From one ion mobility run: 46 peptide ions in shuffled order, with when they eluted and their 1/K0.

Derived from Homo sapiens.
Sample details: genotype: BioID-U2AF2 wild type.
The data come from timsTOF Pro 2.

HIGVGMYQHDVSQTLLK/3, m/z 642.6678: 58.4 min, 1/K0 0.931
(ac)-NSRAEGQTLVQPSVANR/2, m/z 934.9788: 43.6 min, 1/K0 1.146
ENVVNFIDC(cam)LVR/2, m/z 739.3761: 94.8 min, 1/K0 0.993
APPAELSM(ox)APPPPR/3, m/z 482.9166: 46.5 min, 1/K0 0.875
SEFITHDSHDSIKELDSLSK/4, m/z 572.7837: 56.1 min, 1/K0 0.868
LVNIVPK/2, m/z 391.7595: 48.2 min, 1/K0 0.779
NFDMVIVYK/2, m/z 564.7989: 70.7 min, 1/K0 0.901
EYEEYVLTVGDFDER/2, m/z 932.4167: 80.2 min, 1/K0 1.135
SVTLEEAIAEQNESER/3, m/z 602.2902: 60.1 min, 1/K0 0.902
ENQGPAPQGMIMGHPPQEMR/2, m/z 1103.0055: 55.7 min, 1/K0 1.226
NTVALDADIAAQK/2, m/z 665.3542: 54.2 min, 1/K0 1.005
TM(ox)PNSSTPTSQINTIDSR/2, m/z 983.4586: 46.5 min, 1/K0 1.153
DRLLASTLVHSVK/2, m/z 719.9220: 53.9 min, 1/K0 1.072
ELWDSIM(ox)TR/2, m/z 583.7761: 62.4 min, 1/K0 0.923
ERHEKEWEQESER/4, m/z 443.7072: 13.9 min, 1/K0 0.754
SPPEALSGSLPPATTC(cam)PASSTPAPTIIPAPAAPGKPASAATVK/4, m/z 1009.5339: 76.9 min, 1/K0 1.185
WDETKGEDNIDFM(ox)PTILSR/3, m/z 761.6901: 73.5 min, 1/K0 0.911
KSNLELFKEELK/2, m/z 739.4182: 53.4 min, 1/K0 1.074
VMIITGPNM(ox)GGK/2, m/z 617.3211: 48.7 min, 1/K0 0.948
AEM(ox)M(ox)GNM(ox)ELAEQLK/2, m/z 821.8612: 43.9 min, 1/K0 1.065
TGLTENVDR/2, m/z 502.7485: 34.8 min, 1/K0 0.861
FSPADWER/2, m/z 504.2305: 55.9 min, 1/K0 0.843
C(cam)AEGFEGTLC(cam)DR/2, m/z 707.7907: 49.2 min, 1/K0 1.021
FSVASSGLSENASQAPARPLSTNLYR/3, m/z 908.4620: 66.3 min, 1/K0 1.062
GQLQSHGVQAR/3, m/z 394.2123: 28.5 min, 1/K0 0.742
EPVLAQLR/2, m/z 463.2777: 53.2 min, 1/K0 0.844
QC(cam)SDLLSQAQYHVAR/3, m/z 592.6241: 53.6 min, 1/K0 0.934
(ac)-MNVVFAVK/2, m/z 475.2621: 86.4 min, 1/K0 0.847
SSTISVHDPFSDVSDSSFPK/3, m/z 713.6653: 72.4 min, 1/K0 0.907
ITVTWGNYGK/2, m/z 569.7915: 58.1 min, 1/K0 0.905
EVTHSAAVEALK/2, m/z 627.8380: 97.9 min, 1/K0 0.981
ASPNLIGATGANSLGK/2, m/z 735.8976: 56.7 min, 1/K0 1.034
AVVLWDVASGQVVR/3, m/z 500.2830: 79.1 min, 1/K0 0.847
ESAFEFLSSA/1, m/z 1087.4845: 87.0 min, 1/K0 1.405
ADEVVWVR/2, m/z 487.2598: 53.9 min, 1/K0 0.871
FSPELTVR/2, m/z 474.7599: 53.4 min, 1/K0 0.852
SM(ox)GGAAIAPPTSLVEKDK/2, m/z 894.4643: 53.7 min, 1/K0 1.162
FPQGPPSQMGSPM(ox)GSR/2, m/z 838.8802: 47.8 min, 1/K0 1.069
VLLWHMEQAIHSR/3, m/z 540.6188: 59.3 min, 1/K0 0.858
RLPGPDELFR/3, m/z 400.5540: 62.1 min, 1/K0 0.747
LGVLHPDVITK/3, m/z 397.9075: 53.7 min, 1/K0 0.786
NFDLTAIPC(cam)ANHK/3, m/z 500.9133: 59.5 min, 1/K0 0.838
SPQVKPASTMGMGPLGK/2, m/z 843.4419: 51.0 min, 1/K0 1.108
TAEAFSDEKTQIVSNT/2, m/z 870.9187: 52.6 min, 1/K0 1.105
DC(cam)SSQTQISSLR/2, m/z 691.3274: 41.9 min, 1/K0 0.983
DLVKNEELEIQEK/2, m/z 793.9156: 54.6 min, 1/K0 1.077